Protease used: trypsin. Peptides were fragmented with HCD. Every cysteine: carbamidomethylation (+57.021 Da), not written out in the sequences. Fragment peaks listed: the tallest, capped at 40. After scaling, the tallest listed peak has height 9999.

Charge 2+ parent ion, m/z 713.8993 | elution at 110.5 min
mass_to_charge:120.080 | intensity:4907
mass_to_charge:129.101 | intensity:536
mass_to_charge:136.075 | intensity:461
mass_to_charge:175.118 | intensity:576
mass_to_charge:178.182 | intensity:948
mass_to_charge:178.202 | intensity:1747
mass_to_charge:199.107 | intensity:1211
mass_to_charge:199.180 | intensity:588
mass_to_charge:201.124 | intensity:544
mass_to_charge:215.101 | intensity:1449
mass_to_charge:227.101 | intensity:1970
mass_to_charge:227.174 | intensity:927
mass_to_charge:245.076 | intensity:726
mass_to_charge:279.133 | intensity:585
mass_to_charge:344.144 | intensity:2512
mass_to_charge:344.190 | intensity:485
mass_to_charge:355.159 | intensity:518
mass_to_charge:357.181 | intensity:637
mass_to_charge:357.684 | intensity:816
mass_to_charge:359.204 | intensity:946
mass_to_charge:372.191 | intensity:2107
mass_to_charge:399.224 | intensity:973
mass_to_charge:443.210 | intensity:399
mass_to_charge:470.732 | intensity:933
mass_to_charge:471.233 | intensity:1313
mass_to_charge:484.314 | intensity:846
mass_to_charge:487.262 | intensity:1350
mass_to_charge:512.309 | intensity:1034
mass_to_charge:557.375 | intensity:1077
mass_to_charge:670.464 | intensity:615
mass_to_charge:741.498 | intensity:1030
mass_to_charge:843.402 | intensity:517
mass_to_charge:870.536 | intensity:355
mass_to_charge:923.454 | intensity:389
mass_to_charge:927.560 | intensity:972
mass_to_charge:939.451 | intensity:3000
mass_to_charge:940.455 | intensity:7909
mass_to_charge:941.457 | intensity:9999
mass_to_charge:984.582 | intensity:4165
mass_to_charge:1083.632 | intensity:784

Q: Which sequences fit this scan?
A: VDEVGGEALGRLLV (firm, 99%)

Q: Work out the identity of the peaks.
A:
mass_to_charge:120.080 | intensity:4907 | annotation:unassigned
mass_to_charge:129.101 | intensity:536 | annotation:unassigned
mass_to_charge:136.075 | intensity:461 | annotation:unassigned
mass_to_charge:175.118 | intensity:576 | annotation:unassigned
mass_to_charge:178.182 | intensity:948 | annotation:unassigned
mass_to_charge:178.202 | intensity:1747 | annotation:unassigned
mass_to_charge:199.107 | intensity:1211 | annotation:unassigned
mass_to_charge:199.180 | intensity:588 | annotation:unassigned
mass_to_charge:201.124 | intensity:544 | annotation:unassigned
mass_to_charge:215.101 | intensity:1449 | annotation:b2
mass_to_charge:227.101 | intensity:1970 | annotation:unassigned
mass_to_charge:227.174 | intensity:927 | annotation:unassigned
mass_to_charge:245.076 | intensity:726 | annotation:unassigned
mass_to_charge:279.133 | intensity:585 | annotation:unassigned
mass_to_charge:344.144 | intensity:2512 | annotation:b3
mass_to_charge:344.190 | intensity:485 | annotation:unassigned
mass_to_charge:355.159 | intensity:518 | annotation:unassigned
mass_to_charge:357.181 | intensity:637 | annotation:unassigned
mass_to_charge:357.684 | intensity:816 | annotation:unassigned
mass_to_charge:359.204 | intensity:946 | annotation:unassigned
mass_to_charge:372.191 | intensity:2107 | annotation:unassigned
mass_to_charge:399.224 | intensity:973 | annotation:unassigned
mass_to_charge:443.210 | intensity:399 | annotation:b4
mass_to_charge:470.732 | intensity:933 | annotation:unassigned
mass_to_charge:471.233 | intensity:1313 | annotation:unassigned
mass_to_charge:484.314 | intensity:846 | annotation:unassigned
mass_to_charge:487.262 | intensity:1350 | annotation:unassigned
mass_to_charge:512.309 | intensity:1034 | annotation:unassigned
mass_to_charge:557.375 | intensity:1077 | annotation:y5
mass_to_charge:670.464 | intensity:615 | annotation:y6
mass_to_charge:741.498 | intensity:1030 | annotation:y7
mass_to_charge:843.402 | intensity:517 | annotation:unassigned
mass_to_charge:870.536 | intensity:355 | annotation:y8
mass_to_charge:923.454 | intensity:389 | annotation:unassigned
mass_to_charge:927.560 | intensity:972 | annotation:y9
mass_to_charge:939.451 | intensity:3000 | annotation:unassigned
mass_to_charge:940.455 | intensity:7909 | annotation:unassigned
mass_to_charge:941.457 | intensity:9999 | annotation:unassigned
mass_to_charge:984.582 | intensity:4165 | annotation:y10
mass_to_charge:1083.632 | intensity:784 | annotation:y11